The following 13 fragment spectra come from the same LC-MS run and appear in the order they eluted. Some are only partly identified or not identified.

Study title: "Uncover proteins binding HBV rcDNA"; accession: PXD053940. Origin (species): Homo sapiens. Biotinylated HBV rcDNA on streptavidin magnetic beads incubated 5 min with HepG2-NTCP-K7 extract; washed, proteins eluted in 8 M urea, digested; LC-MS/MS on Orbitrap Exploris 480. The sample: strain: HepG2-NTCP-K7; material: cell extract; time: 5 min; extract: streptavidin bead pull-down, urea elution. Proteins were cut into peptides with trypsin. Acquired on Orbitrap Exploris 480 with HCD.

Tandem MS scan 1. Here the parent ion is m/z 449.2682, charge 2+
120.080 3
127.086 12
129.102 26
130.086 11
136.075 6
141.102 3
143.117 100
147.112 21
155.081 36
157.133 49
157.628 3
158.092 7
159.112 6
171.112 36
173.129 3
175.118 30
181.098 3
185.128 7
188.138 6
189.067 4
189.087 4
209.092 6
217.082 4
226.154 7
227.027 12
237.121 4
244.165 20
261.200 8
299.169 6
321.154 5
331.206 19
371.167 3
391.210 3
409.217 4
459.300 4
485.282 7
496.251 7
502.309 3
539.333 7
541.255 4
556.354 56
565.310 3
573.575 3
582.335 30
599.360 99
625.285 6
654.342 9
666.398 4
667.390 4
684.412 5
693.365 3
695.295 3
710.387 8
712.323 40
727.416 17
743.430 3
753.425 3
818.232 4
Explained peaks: 175.118 = y1, 331.206 = y3, 502.309 = y4, 599.360 = y5, 727.416 = y6, 171.112 = b2, 299.169 = b3, 158.092 = y1-NH3, 485.282 = y4-NH3, 582.335 = y5-NH3, 710.387 = y6-NH3, 143.117 = a2
Peptide matches:
- GLQPK(carb)GVR	high
PTMs: carbamylation on K5; Cleavages seen: 5 of 7; Measured neutral mass: 896.522 Da; Residues the ladder does not order: G1-L2, G6-V7

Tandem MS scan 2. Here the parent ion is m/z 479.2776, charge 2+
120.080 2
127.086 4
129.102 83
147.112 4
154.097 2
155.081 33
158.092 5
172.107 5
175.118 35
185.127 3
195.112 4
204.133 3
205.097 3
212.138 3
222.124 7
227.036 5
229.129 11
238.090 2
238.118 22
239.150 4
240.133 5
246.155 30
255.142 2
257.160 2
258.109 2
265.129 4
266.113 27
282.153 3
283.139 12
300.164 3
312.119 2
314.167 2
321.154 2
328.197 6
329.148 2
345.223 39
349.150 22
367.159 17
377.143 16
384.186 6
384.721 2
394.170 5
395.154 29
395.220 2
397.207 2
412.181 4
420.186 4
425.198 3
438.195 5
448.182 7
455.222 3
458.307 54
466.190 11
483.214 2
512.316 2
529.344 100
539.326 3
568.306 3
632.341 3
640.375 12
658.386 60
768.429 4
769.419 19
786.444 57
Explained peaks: 175.118 = y1, 246.155 = y2, 345.223 = y3, 458.307 = y4, 529.344 = y5, 658.386 = y6, 786.444 = y7, 172.107 = b1, 300.164 = b2, 158.092 = y1-NH3, 229.129 = y2-NH3, 328.197 = y3-NH3, 512.316 = y5-NH3, 640.375 = y6-H2O, 768.429 = y7-H2O, 769.419 = y7-NH3, 384.721 = y7-H2O++, 282.153 = b2-H2O, 283.139 = b2-NH3, 412.181 = b3-NH3, 483.214 = b4-NH3, 185.127 = int AL, 258.109 = int QE
Peptide matches:
- (carb)-KQEALVAR	high
PTMs: carbamylation on the N-terminus; Cleavages seen: 7 of 7; Protein's organism: Homo sapiens; Measured neutral mass: 956.541 Da; Residues the ladder does not order: none

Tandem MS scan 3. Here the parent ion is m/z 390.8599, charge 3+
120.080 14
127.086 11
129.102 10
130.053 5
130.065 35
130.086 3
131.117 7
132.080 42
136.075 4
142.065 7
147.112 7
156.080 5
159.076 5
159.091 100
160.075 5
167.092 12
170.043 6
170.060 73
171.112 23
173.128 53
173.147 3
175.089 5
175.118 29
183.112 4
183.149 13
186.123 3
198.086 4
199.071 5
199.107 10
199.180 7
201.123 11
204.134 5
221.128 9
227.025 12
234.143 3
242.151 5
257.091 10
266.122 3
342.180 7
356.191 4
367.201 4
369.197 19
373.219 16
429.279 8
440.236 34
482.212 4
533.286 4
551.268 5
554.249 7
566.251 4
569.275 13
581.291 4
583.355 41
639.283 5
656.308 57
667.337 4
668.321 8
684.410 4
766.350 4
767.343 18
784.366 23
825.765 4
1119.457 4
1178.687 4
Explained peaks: 175.118 = y1, 369.197 = y2, 440.236 = y3, 569.275 = y4, 656.308 = y5, 784.366 = y6, 551.268 = y4-H2O, 639.283 = y5-NH3, 766.350 = y6-H2O, 767.343 = y6-NH3, 159.091 = Imm-W
Peptide matches:
- WSLQSEAH(cam)R	moderate
Measured neutral mass: 1169.558 Da

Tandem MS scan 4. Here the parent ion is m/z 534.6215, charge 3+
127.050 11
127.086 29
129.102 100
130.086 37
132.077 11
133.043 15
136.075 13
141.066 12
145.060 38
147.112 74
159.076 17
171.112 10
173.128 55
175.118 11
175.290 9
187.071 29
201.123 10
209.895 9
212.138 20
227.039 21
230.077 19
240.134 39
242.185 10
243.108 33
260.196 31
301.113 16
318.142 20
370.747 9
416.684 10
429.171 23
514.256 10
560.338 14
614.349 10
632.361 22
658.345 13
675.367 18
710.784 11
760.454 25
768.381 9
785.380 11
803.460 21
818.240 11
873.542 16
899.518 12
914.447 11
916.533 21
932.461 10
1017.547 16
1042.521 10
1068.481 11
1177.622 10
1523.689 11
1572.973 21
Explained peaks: 147.112 = y1, 260.196 = y2, 560.338 = y4, 675.367 = y5, 803.460 = y6, 145.060 = b2, 1042.521 = b10, 129.102 = y1-H2O, 130.086 = y1-NH3, 242.185 = y2-H2O, 658.345 = y5-NH3, 899.518 = y7-NH3, 127.050 = b2-H2O, 240.134 = b3-H2O, 301.113 = int GEN, 429.171 = int GENQ
Peptide matches:
- GSIGENQIKDEK(carb)IK	moderate
- GSIGENQIK(carb)DEKIK	very low
Measured neutral mass: 1600.843 Da

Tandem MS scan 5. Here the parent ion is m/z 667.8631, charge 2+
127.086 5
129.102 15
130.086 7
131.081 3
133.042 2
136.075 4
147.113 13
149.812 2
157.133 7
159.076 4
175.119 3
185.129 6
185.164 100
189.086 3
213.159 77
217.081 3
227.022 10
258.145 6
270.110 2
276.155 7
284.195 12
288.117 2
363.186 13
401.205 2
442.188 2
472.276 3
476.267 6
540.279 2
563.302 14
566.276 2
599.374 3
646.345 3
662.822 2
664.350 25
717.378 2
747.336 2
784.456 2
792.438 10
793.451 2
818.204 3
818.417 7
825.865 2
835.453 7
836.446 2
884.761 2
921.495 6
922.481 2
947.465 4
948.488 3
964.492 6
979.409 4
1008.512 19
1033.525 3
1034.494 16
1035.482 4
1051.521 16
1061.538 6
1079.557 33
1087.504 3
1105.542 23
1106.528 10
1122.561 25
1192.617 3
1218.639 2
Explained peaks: 147.113 = y1, 276.155 = y2, 363.186 = y3, 476.267 = y4, 563.302 = y5, 664.350 = y6, 835.453 = y7, 964.492 = y8, 1051.521 = y9, 1122.561 = y10, 213.159 = b2, 284.195 = b3, 129.102 = y1-H2O, 130.086 = y1-NH3, 258.145 = y2-H2O, 646.345 = y6-H2O, 818.417 = y7-NH3, 947.465 = y8-NH3, 1034.494 = y9-NH3, 1105.542 = y10-NH3, 185.164 = a2, 131.081 = int AS-CO, 157.133 = int LA-CO, 159.076 = int AS, 185.129 = int LA, 189.086 = int TS, 217.081 = int SE, 288.117 = int ASE, 401.205 = int LASE
Peptide matches:
- VLASEK(carb)TSLSEK	high
PTMs: carbamylation on K6; Cleavages seen: 10 of 11; Protein's organism: Homo sapiens; Measured neutral mass: 1333.712 Da; Residues the ladder does not order: V1-L2

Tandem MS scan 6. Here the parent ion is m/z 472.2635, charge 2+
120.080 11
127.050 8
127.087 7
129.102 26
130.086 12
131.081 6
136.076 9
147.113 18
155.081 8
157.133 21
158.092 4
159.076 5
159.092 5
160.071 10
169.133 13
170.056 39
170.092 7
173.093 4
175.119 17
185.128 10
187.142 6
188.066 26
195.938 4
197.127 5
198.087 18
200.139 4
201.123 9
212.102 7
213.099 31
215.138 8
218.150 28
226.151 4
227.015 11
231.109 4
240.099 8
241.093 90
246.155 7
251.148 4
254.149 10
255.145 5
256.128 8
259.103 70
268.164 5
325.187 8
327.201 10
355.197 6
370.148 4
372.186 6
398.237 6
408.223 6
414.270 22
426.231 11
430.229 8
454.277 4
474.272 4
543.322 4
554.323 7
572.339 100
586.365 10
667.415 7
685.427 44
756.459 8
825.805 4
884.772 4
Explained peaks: 147.113 = y1, 218.150 = y2, 414.270 = y4, 572.339 = y6, 685.427 = y7, 756.459 = y8, 188.066 = b2, 259.103 = b3, 372.186 = b4, 129.102 = y1-H2O, 130.086 = y1-NH3, 200.139 = y2-H2O, 201.123 = y2-NH3, 554.323 = y6-H2O, 667.415 = y7-H2O, 170.056 = b2-H2O, 241.093 = b3-H2O, 160.071 = a2, 231.109 = a3, 127.087 = int GP-CO, 131.081 = int SA-CO, 155.081 = int GP, 157.133 = int AI-CO, 159.076 = int SA, 169.133 = int PV-CO, 185.128 = int AI, 187.142 = int IT-CO, 197.127 = int PV, 215.138 = int IT, 254.149 = int GPV, 256.128 = int TGP, 268.164 = int PVA, 325.187 = int GPVA, 355.197 = int TGPV
Peptide matches:
- (carb)-GSAITGPVAK	high
PTMs: carbamylation on the N-terminus; Cleavages seen: 6 of 9; Protein's organism: Homo sapiens; Measured neutral mass: 942.512 Da; Residues the ladder does not order: G1-S2, T5-G6, P7-V8

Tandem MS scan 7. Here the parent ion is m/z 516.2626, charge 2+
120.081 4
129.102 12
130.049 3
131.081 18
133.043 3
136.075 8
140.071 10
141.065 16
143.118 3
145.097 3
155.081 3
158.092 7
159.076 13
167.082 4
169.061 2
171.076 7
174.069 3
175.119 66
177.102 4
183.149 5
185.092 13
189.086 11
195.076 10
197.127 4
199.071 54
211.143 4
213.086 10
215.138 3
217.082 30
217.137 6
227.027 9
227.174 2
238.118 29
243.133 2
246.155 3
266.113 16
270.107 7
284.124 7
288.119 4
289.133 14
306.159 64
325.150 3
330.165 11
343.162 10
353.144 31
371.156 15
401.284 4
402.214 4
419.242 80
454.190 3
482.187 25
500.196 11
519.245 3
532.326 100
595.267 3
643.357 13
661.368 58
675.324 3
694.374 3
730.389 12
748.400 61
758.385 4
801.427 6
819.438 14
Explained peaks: 175.119 = y1, 306.159 = y2, 419.242 = y3, 532.326 = y4, 661.368 = y5, 748.400 = y6, 819.438 = y7, 213.086 = b2, 284.124 = b3, 371.156 = b4, 500.196 = b5, 158.092 = y1-NH3, 289.133 = y2-NH3, 402.214 = y3-NH3, 643.357 = y5-H2O, 730.389 = y6-H2O, 801.427 = y7-H2O, 195.076 = b2-H2O, 266.113 = b3-H2O, 353.144 = b4-H2O, 482.187 = b5-H2O, 595.267 = b6-H2O, 185.092 = a2, 343.162 = a4, 131.081 = int AS-CO, 141.065 = int AS-H2O, 155.081 = int T(-h2o)A, 159.076 = int AS, 189.086 = int SE-CO, 199.071 = int SE-H2O, 215.138 = int EL-CO, 217.082 = int SE, 227.174 = int LL, 243.133 = int EL, 270.107 = int ASE-H2O, 288.119 = int ASE, 330.165 = int SEL
Peptide matches:
- ET(-h2o)ASELLMR	moderate
- E(-h2o)TASELLMR	very low
Protein's organism: Homo sapiens; Measured neutral mass: 1030.511 Da

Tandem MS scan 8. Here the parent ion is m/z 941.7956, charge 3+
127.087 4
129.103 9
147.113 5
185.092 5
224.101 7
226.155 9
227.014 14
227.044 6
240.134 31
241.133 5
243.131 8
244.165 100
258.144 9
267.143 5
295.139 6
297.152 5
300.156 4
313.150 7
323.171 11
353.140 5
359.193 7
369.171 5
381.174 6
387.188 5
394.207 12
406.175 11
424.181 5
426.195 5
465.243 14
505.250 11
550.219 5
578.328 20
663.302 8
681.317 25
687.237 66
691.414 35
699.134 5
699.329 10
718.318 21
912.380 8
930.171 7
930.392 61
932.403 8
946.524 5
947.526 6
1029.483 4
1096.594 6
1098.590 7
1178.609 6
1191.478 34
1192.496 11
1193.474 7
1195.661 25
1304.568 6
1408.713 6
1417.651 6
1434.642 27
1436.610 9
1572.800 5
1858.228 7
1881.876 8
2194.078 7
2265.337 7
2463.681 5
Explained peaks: 147.113 = y1, 244.165 = y2, 359.193 = y3, 718.318 = y7, 930.392 = y9, 1434.642 = y14, 258.144 = b3, 387.188 = b4, 699.329 = b8, 129.103 = y1-H2O, 226.155 = y2-H2O, 912.380 = y9-H2O, 240.134 = b3-H2O, 426.195 = b5-H2O, 681.317 = b8-H2O, 300.156 = int LEG, 313.150 = int GPSA, 323.171 = int PPQ, 394.207 = int APPQ, 465.243 = int PPQAA, 505.250 = int PGNHV, 578.328 = int PPQAAL
Peptide matches:
- GSLEGPSAPPQAALLPGNHVPN(deam)GC(cam)AADPK	high
PTMs: deamidation on N22 and carbamidomethylation on C24; Cleavages seen: 9 of 28; Protein's organism: Homo sapiens; Measured neutral mass: 2822.365 Da; Residues the ladder does not order: G1-L3, G5-A8, P9-L15, P16-V20, P21-N22, G23-A26

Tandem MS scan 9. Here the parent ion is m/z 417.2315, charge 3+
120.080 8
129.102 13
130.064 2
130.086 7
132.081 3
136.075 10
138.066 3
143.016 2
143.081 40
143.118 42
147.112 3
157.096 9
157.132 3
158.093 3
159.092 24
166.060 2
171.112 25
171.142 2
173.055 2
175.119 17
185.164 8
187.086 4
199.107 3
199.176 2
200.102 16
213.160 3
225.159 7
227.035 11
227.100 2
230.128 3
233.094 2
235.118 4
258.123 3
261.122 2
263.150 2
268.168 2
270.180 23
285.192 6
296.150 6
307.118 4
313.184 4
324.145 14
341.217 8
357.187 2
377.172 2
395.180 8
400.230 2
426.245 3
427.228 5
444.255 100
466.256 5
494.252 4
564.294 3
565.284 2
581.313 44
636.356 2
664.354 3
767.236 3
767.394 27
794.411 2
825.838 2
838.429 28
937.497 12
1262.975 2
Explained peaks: 175.119 = y1, 444.255 = y4, 581.313 = y5, 767.394 = y6, 838.429 = y7, 937.497 = y8, 143.081 = b1, 200.102 = b2, 313.184 = b3, 158.093 = y1-NH3, 426.245 = y4-H2O, 427.228 = y4-NH3, 285.192 = a3, 143.118 = int GI-CO, 171.112 = int GI, 185.164 = int IV-CO, 199.107 = int PT, 213.160 = int IV, 230.128 = int AW-CO, 235.118 = int HP, 258.123 = int AW, 270.180 = int GIV, 296.150 = int WH-CO, 324.145 = int WH, 341.217 = int GIVA, 395.180 = int AWH, 494.252 = int VAWH, 159.092 = Imm-W
Peptide matches:
- (carb)-VGIVAWHPTAR	high
PTMs: carbamylation on the N-terminus; Cleavages seen: 8 of 10; Protein's organism: Homo sapiens; Measured neutral mass: 1248.673 Da; Residues the ladder does not order: P8-A10

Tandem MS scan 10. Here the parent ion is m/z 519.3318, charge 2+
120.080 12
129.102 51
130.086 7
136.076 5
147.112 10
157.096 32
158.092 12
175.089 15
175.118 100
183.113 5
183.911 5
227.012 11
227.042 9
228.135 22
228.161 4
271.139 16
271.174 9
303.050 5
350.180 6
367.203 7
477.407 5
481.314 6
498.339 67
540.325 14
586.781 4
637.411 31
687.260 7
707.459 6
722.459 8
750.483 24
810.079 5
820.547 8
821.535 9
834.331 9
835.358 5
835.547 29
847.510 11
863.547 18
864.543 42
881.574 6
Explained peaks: 175.118 = y1, 498.339 = y4, 881.574 = y7, 157.096 = b1, 271.139 = b2, 540.325 = b4, 863.547 = b7, 158.092 = y1-NH3, 271.174 = y2-NH3, 481.314 = y4-NH3, 637.411 = y5-NH3, 864.543 = y7-NH3, 129.102 = a1, 835.547 = a7, 228.135 = int NI
Peptide matches:
- (carb)-LNIRPLLR	high
PTMs: carbamylation on the N-terminus; Cleavages seen: 4 of 7; Protein's organism: Homo sapiens; Measured neutral mass: 1036.649 Da; Residues the ladder does not order: I3-R4, P5-L7

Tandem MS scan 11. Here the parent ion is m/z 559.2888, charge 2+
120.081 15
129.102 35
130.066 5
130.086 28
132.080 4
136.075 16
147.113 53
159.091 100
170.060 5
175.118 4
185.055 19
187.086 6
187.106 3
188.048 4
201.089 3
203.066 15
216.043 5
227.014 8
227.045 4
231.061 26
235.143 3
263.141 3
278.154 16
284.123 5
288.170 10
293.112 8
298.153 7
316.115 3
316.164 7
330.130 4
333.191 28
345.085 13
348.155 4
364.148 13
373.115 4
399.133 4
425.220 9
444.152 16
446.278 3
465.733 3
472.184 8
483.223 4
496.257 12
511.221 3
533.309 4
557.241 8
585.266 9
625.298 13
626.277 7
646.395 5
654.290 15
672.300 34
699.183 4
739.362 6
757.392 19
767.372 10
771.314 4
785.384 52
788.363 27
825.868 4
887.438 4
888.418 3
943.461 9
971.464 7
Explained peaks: 147.113 = y1, 333.191 = y2, 446.278 = y3, 533.309 = y4, 646.395 = y5, 373.115 = b3, 472.184 = b4, 585.266 = b5, 672.300 = b6, 785.384 = b7, 971.464 = b8, 129.102 = y1-H2O, 130.086 = y1-NH3, 316.164 = y2-NH3, 654.290 = b6-H2O, 767.372 = b7-H2O, 757.392 = a7, 159.091 = Imm-W
Peptide matches:
- M(ox)NE(-h2o)VISLWK	moderate
Measured neutral mass: 1116.563 Da

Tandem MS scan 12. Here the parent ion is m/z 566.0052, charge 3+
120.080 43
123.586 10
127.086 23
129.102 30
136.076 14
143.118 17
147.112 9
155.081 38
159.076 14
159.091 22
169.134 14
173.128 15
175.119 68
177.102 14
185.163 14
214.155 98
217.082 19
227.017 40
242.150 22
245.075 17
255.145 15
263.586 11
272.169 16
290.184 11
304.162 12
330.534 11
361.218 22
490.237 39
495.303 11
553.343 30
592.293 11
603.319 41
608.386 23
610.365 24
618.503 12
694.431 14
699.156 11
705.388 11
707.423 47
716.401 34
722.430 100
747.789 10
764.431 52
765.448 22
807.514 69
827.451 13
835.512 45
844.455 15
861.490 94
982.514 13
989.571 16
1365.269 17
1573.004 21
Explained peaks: 175.119 = y1, 272.169 = y2, 553.343 = y5, 610.365 = y6, 707.423 = y7, 764.431 = y8, 861.490 = y9, 495.303 = b4, 608.386 = b5, 722.430 = b6, 835.512 = b7, 255.145 = y2-NH3, 844.455 = y9-NH3, 694.431 = a6, 807.514 = a7
Peptide matches:
- (carb)-VRPVLNLPGPGPALPR	moderate
Measured neutral mass: 1694.994 Da

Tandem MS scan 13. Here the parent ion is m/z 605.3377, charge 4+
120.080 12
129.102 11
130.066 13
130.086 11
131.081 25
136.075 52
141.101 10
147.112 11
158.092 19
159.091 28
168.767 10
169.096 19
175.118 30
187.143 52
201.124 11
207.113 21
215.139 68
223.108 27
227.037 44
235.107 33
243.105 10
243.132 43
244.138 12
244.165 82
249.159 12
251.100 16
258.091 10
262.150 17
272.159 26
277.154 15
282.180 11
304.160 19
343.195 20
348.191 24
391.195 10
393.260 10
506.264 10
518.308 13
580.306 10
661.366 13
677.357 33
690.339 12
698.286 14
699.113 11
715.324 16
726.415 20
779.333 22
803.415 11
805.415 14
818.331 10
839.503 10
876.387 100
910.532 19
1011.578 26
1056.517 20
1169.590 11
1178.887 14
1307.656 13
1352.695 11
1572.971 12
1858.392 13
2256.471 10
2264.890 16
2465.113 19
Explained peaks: 175.118 = y1, 304.160 = y2, 580.306 = y4, 677.357 = y5, 805.415 = y6, 1056.517 = y8, 1169.590 = y9, 272.159 = b2, 343.195 = b3, 158.092 = y1-NH3, 131.081 = a1, 244.165 = a2, 282.180 = int LPA, 348.191 = int LAY, 518.308 = int PAIVH, 136.075 = Imm-Y
Peptide matches:
- (cam)-TLAYLLPAIVHINHQPYLER	moderate
Measured neutral mass: 2417.322 Da